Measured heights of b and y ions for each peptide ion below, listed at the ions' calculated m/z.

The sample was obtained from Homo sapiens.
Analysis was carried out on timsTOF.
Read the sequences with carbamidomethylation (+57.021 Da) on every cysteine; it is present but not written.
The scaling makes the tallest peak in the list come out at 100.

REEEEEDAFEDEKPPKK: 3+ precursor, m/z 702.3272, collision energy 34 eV
- (372.261 83%) [y3+]
- (459.178 31%) [b7++]
- (469.313 100%) [y4+]
- (544.236 46%) [b4+]
- (673.279 66%) [b5+]
- (726.451 38%) [y6+]
- (802.321 11%) [b6+]
- (841.478 74%) [y7+]
- (917.348 81%) [b7+]
- (970.520 15%) [y8+]
- (1135.454 61%) [b9+]

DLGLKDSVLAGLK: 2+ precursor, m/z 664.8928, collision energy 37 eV
- (286.140 100%) [b3+]
- (317.218 97%) [y3+]
- (388.255 57%) [y4+]
- (828.446 49%) [b8+]
- (930.562 42%) [y9+]
- (1069.589 70%) [b11+]

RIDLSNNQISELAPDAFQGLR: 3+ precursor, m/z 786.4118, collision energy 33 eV
- (270.192 58%) [b2+]
- (345.224 40%) [y3+]
- (452.238 80%) [y8++]
- (471.244 89%) [b8++]
- (487.756 74%) [y9++]
- (498.303 41%) [b4+]
- (527.786 54%) [b9++]
- (571.302 55%) [b10++]
- (620.352 55%) [y5+]
- (635.823 49%) [b11++]
- (652.336 65%) [y12++]
- (691.389 43%) [y6+]
- (692.365 54%) [b12++]
- (699.378 66%) [b6+]
- (776.410 47%) [b14++]
- (806.416 14%) [y7+]
- (813.421 29%) [b7+]
- (869.442 49%) [b16++]
- (903.468 100%) [y8+]
- (941.480 44%) [b8+]
- (974.505 60%) [y9+]
- (1044.521 31%) [y19++]
- (1054.564 87%) [b9+]
- (1087.589 28%) [y10+]
- (1216.632 24%) [y11+]
- (1270.639 25%) [b11+]
- (1303.664 8%) [y12+]
- (1454.760 6%) [b13+]

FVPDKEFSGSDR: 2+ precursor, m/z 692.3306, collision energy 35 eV
- (247.144 22%) [b2+]
- (377.178 28%) [y3+]
- (434.199 41%) [y4+]
- (459.224 15%) [b4+]
- (521.231 31%) [y5+]
- (668.300 100%) [y6+]
- (716.361 11%) [b6+]
- (797.342 30%) [y7+]
- (925.437 61%) [y8+]
- (1007.483 35%) [b9+]
- (1040.464 36%) [y9+]
- (1094.515 17%) [b10+]
- (1137.517 67%) [y10+]
- (1209.542 14%) [b11+]

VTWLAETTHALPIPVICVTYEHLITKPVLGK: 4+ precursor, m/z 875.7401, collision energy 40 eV
- (387.203 19%) [b3+]
- (500.287 37%) [b4+]
- (513.340 61%) [y5+]
- (520.264 40%) [b9++]
- (553.358 63%) [y10++]
- (555.783 23%) [b10++]
- (571.324 75%) [b5+]
- (699.411 55%) [y12++]
- (742.482 52%) [y7+]
- (765.919 59%) [b14++]
- (855.566 39%) [y8+]
- (871.996 71%) [b16++]
- (879.485 56%) [y15++]
- (936.027 53%) [y16++]
- (968.650 22%) [y9+]
- (1001.545 57%) [b18++]
- (1034.087 39%) [y18++]
- (1105.709 18%) [y10+]
- (1110.558 20%) [b10+]
- (1139.156 100%) [y20++]
- (1223.642 42%) [b11+]
- (1433.779 52%) [b13+]

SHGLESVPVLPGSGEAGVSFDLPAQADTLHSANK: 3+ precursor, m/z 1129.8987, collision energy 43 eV
- (419.225 28%) [y4+]
- (524.246 42%) [b5+]
- (710.347 67%) [b7+]
- (885.442 39%) [y8+]
- (1019.552 77%) [b10+]
- (1185.072 100%) [y24++]

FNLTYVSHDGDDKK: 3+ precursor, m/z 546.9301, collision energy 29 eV
- (262.119 22%) [b2+]
- (275.208 56%) [y2+]
- (375.203 39%) [b3+]
- (390.235 39%) [y3+]
- (407.688 45%) [y7++]
- (476.250 42%) [b4+]
- (500.738 29%) [y9++]
- (505.262 29%) [y4+]
- (562.283 47%) [y5+]
- (582.270 35%) [y10++]
- (632.794 100%) [y11++]
- (639.314 39%) [b5+]
- (677.310 29%) [y6+]
- (689.336 29%) [y12++]
- (746.357 30%) [y13++]
- (746.839 35%) [b13++]
- (814.369 50%) [y7+]
- (901.401 39%) [y8+]
- (1000.469 32%) [y9+]
- (1163.533 40%) [y10+]
- (1264.580 11%) [y11+]

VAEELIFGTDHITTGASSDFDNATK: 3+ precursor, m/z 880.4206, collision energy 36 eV
- (542.282 61%) [b5+]
- (606.798 64%) [b11++]
- (655.366 39%) [b6+]
- (713.864 88%) [b13++]
- (782.866 76%) [y15++]
- (792.899 47%) [b15++]
- (859.456 20%) [b8+]
- (897.395 44%) [y8+]
- (919.414 64%) [y18++]
- (972.963 88%) [b19++]
- (984.427 40%) [y9+]
- (992.948 100%) [y19++]
- (1049.490 57%) [y20++]
- (1055.464 42%) [y10+]
- (1112.485 49%) [y11+]
- (1213.533 37%) [y12+]

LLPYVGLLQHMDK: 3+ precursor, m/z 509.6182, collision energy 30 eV
- (393.180 61%) [y3+]
- (530.239 93%) [y4+]
- (658.298 100%) [y5+]
- (756.465 73%) [b7+]
- (771.382 63%) [y6+]
- (884.466 57%) [y7+]
- (941.487 27%) [y8+]
- (1040.556 83%) [y9+]